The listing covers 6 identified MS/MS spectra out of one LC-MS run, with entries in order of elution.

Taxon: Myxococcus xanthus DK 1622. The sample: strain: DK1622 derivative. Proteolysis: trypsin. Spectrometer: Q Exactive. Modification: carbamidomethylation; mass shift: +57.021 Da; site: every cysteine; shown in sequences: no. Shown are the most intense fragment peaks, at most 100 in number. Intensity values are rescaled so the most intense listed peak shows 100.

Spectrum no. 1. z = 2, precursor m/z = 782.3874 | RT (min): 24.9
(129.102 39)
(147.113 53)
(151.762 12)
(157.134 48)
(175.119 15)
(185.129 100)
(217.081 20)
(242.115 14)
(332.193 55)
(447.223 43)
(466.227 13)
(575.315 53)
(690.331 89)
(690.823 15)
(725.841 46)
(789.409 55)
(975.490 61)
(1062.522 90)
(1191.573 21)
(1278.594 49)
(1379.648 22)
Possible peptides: {"IATSESWVDKN(+0.98)GQK": 0.99}
Explained intensity: 92%
Precursor neutral mass: 1562.760 Da
Labelled peaks:
- 129.102: y1-H2O
- 147.113: y1
- 157.134: a2
- 185.129: b2
- 217.081: internal SE
- 332.193: y3
- 447.223: y4
- 575.315: y5
- 690.331: y6
- 725.841: y13 2+
- 789.409: y7
- 975.490: y8
- 1062.522: y9
- 1191.573: y10
- 1278.594: y11
- 1379.648: y12

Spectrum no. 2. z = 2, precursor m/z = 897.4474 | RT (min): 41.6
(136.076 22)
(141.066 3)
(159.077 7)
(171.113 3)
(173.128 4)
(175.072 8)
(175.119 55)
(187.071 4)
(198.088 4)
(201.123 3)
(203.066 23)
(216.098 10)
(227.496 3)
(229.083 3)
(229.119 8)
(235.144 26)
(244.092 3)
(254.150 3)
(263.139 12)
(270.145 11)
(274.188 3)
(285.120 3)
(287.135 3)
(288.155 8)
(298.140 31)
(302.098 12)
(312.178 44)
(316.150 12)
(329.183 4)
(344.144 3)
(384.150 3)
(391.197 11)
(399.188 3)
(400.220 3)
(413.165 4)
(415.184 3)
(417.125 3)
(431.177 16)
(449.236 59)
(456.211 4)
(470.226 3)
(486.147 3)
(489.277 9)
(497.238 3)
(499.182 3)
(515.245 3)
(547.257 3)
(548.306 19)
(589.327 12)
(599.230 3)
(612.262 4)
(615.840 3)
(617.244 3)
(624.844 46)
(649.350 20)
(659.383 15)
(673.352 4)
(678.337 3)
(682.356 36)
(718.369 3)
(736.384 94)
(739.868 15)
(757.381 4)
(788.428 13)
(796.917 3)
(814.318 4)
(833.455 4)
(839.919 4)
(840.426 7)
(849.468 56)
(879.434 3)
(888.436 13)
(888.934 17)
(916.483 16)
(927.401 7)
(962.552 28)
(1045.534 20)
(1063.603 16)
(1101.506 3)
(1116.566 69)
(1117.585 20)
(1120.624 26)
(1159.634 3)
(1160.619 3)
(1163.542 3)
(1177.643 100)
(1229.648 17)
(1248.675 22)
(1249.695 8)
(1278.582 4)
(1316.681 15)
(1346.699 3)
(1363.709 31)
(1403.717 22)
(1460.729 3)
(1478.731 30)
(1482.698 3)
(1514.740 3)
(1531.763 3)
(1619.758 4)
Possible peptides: {"DSIDN(+0.98)AGGTLISTVHHR": 0.99}
Explained intensity: 70%
Precursor neutral mass: 1792.880 Da
Labelled peaks:
- 141.066: internal GT-H2O
- 159.077: internal GT
- 173.128: internal SI-CO
- 175.072: a2
- 175.119: y1
- 187.071: internal N(+0.98)A
- 198.088: internal GGT-H2O
- 201.123: internal SI
- 203.066: b2
- 216.098: internal GGT
- 229.119: internal ID
- 244.092: internal N(+0.98)AG
- 287.135: internal AGGT
- 288.155: a3
- 298.140: b3-H2O
- 302.098: internal DN(+0.98)A
- 312.178: y2
- 316.150: b3
- 329.183: internal GGTL
- 344.144: internal IDN(+0.98)
- 413.165: b4-H2O
- 415.184: internal IDN(+0.98)A
- 431.177: b4
- 449.236: y3
- 548.306: y4
- 589.327: y11 2+
- 599.230: b6-H2O
- 615.840: y12-H2O 2+
- 617.244: b6
- 624.844: y12 2+
- 649.350: y5
- 673.352: y13-H2O 2+
- 682.356: y13 2+
- 718.369: y6-H2O
- 736.384: y6
- 739.868: y14 2+
- 814.318: b9-H2O
- 849.468: y7
- 888.436: p-H2O 2+
- 888.934: p-NH3 2+
- 927.401: b10-H2O
- 962.552: y8
- 1063.603: y9
- 1120.624: y10
- 1159.634: y11-H2O
- 1160.619: y11-NH3
- 1177.643: y11
- 1248.675: y12
- 1363.709: y13
- 1460.729: y14-H2O
- 1478.731: y14
- 1482.698: b15
- 1619.758: b16

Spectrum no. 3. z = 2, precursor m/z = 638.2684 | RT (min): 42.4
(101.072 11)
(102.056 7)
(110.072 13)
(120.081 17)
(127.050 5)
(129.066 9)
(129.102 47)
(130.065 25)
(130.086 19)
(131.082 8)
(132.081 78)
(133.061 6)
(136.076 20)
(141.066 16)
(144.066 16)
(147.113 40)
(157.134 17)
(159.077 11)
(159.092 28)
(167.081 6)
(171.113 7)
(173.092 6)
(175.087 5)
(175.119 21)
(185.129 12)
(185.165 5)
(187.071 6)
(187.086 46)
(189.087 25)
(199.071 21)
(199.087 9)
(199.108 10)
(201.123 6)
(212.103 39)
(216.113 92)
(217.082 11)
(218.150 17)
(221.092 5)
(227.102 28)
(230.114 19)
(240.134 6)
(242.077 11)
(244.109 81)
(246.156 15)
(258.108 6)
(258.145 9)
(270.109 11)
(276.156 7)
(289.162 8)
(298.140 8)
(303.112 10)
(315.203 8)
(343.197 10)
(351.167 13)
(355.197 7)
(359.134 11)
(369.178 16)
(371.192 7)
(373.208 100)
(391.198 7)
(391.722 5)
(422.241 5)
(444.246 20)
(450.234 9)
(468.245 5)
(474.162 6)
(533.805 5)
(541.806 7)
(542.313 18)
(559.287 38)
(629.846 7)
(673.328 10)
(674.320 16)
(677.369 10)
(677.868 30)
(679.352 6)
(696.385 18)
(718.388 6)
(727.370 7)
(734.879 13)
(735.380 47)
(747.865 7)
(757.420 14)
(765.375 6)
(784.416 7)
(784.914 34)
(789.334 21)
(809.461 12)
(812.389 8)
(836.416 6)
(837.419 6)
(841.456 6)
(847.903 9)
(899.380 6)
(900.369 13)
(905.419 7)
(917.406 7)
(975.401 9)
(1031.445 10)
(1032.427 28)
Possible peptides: {"GWDQN(+0.98)DWPEK": 0.99}
Explained intensity: 36%
Precursor neutral mass: 1274.522 Da
Labelled peaks:
- 101.072: Imm-Q
- 102.056: Imm-E
- 129.102: y1-H2O
- 130.086: y1-NH3
- 147.113: y1
- 159.092: Imm-W
- 216.113: a2
- 244.109: b2
- 258.145: y2-H2O
- 276.156: y2
- 355.197: y3-H2O
- 359.134: b3
- 373.208: y3
- 559.287: y4
- 674.320: y5
- 789.334: y6
- 899.380: y7-H2O
- 900.369: y7-NH3
- 917.406: y7
- 1032.427: y8

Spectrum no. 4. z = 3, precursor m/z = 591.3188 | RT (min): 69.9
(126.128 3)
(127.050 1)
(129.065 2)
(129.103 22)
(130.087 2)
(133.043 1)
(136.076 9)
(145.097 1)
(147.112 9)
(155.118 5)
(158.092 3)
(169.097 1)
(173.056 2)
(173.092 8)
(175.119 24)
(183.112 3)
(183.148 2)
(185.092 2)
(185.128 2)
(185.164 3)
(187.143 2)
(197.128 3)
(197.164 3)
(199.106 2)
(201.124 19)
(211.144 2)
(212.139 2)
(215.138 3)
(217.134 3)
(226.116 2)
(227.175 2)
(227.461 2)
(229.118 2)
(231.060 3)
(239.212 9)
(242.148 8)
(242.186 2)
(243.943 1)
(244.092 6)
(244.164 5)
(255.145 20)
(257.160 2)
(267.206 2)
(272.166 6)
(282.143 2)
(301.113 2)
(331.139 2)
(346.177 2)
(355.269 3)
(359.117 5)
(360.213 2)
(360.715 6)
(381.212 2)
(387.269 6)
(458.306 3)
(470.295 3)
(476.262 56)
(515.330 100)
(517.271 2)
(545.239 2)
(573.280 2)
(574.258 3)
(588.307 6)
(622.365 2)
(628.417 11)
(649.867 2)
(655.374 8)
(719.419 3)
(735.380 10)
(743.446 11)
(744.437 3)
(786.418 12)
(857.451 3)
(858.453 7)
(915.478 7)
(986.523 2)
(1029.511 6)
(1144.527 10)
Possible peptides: {"KLLDQGMAGDN(+0.98)IGALVR": 0.99}
Explained intensity: 53%
Precursor neutral mass: 1770.935 Da
Labelled peaks:
- 129.065: internal AG
- 158.092: y1-NH3
- 173.056: internal GD
- 175.119: y1
- 185.128: internal AL
- 201.124: internal LD-CO
- 227.175: internal LL
- 229.118: internal LD
- 231.060: internal DN(+0.98)
- 242.148: internal IGA
- 242.186: b2
- 244.092: internal DQ
- 257.160: y2-NH3
- 301.113: internal DQG
- 355.269: b3
- 359.117: internal AGDN(+0.98)
- 387.269: y3
- 458.306: y4
- 470.295: b4
- 515.330: y5
- 628.417: y6
- 655.374: b6
- 743.446: y7
- 786.418: b7
- 857.451: b8
- 858.453: y8
- 915.478: y9
- 986.523: y10
- 1029.511: b10
- 1144.527: b11

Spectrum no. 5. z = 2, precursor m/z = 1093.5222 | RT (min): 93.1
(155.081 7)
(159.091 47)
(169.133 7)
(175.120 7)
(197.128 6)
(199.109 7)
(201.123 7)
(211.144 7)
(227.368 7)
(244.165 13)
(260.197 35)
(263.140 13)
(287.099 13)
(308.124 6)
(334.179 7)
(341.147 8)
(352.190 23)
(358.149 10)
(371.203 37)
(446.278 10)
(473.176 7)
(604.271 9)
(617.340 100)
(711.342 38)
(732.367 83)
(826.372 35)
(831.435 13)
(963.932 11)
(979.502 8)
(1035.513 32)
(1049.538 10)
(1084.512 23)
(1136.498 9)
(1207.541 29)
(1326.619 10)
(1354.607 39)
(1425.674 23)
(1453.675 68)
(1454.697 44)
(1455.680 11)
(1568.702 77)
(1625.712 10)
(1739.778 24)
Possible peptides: {"DVRPQDDFYAFVN(+0.98)GNWLK with an M+1 precursor": 0.90}
Explained intensity: 81%
Precursor neutral mass: 2185.030 Da (M+1 peak)
Labelled peaks:
- 159.091: Imm-W
- 260.197: y2
- 287.099: internal N(+0.98)GN
- 341.147: internal PQD
- 358.149: internal GNW
- 371.203: b3
- 446.278: y3
- 473.176: internal N(+0.98)GNW
- 604.271: b10 2+
- 617.340: y5
- 711.342: b6
- 732.367: y6
- 826.372: b7
- 831.435: y7
- 1035.513: y17 2+
- 1049.538: y9
- 1084.512: p-NH3 2+
- 1136.498: b9
- 1207.541: b10
- 1326.619: a11
- 1354.607: b11
- 1425.674: a12
- 1453.675: b12
- 1568.702: b13
- 1625.712: b14
- 1739.778: b15

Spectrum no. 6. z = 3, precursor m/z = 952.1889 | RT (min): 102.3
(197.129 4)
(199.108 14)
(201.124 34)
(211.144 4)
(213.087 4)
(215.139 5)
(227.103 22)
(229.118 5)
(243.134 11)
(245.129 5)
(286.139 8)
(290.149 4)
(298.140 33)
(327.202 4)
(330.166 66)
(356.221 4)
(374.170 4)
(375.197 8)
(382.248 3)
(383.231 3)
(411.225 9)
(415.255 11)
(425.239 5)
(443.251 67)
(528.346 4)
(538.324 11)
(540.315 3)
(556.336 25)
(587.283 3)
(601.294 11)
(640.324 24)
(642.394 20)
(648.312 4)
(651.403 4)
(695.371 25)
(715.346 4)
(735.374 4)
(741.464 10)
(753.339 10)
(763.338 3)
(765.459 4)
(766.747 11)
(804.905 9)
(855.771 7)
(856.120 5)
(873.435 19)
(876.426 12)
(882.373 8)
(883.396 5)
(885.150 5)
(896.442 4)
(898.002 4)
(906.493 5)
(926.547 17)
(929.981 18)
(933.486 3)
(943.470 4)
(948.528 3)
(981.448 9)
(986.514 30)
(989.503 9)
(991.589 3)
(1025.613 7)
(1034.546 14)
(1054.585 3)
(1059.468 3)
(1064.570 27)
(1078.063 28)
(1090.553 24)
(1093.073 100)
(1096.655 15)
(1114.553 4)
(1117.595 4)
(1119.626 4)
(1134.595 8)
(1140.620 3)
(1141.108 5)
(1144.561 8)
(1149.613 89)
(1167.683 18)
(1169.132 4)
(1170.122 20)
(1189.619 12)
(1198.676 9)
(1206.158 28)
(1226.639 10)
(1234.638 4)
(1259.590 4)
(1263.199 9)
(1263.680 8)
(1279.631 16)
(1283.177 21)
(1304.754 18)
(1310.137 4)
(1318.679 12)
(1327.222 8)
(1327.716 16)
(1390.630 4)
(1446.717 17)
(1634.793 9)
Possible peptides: {"TVELILGGVLLHTLDAQPRPEPEAER with an M+1 precursor": 0.99}
Explained intensity: 58%
Precursor neutral mass: 2853.545 Da (M+1 peak)
Labelled peaks:
- 197.129: internal TL-H2O
- 199.108: internal PE-CO
- 201.124: b2
- 215.139: internal TL
- 227.103: internal PE
- 229.118: internal VE
- 243.134: internal EL
- 298.140: internal PEA
- 327.202: internal LGGV
- 330.166: b3
- 356.221: internal ELI
- 375.197: y3
- 415.255: a4
- 425.239: b4-H2O
- 443.251: b4
- 538.324: b5-H2O
- 556.336: b5
- 601.294: y5
- 640.324: y11 2+
- 651.403: b6-H2O
- 765.459: b8-H2O
- 804.905: y14 2+
- 873.435: y15 2+
- 885.150: y24 3+
- 929.981: y16 2+
- 986.514: y17 2+
- 1064.570: y19 2+
- 1093.073: y20 2+
- 1140.620: y21-H2O 2+
- 1141.108: y21-NH3 2+
- 1149.613: y21 2+
- 1206.158: y22 2+
- 1279.631: y11
- 1327.222: y24 2+
- 1327.716: y24 2+ isotope